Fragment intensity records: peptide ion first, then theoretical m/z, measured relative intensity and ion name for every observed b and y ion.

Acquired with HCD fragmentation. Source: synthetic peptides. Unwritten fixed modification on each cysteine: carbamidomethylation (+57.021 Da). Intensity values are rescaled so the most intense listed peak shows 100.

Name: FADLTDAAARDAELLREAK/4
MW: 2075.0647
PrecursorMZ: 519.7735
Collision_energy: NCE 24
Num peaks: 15
218.150 4 y2
219.113 18 b2
334.140 7 b3
447.224 1 b4
465.274 1 y8^2
471.932 3 y13^3
510.274 5 y14^3
543.957 20 y15^3
581.651 16 y16^3
619.994 100 y17^3
643.673 33 y18^3
671.875 2 y12^2
707.394 4 y13^2
764.908 5 y14^2
815.431 9 y15^2

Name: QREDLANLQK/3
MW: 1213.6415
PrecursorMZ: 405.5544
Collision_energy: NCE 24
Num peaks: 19
147.113 28 y1
194.631 2 y3^2
251.653 2 y4^2
265.122 35 b4^2
275.171 20 y2
287.171 6 y5^2
321.664 11 b5^2
357.182 2 b6^2
388.255 22 y3
414.210 2 b3
502.298 90 y4
529.237 100 b4
543.799 9 y9^2
573.336 70 y5
642.321 70 b5
686.420 6 y6
713.358 16 b6
827.401 9 b7
940.485 2 b8

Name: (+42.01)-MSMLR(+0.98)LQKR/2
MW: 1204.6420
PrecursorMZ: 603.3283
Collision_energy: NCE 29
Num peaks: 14
175.119 38 y1
261.090 53 b2
303.214 22 y2
392.131 57 b3
407.767 7 y6^2
431.272 36 y3
473.287 27 y7^2
505.215 46 b4
516.803 82 y8^2
544.357 100 y4
701.442 69 y5
814.526 66 y6
945.566 13 y7
1032.598 35 y8

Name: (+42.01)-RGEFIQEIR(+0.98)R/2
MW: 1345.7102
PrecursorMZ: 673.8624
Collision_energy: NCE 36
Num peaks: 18
175.119 100 y1
199.119 20 b1
332.204 3 y2
385.183 15 b3
387.201 3 b6^2
445.288 9 y3
451.722 2 b7^2
532.251 12 b4
574.331 6 y4
645.336 21 b5
702.389 11 y5
773.394 15 b6
815.473 6 y6
902.437 41 b7
962.542 8 y7
1015.521 11 b8
1148.606 7 y9
1172.606 2 b9

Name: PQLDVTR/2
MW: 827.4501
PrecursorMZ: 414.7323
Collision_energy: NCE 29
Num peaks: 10
175.119 14 y1
226.119 43 b2
276.167 4 y2
339.203 3 b3
375.235 27 y3
454.230 3 b4
490.262 29 y4
553.298 3 b5
603.346 100 y5
731.405 59 y6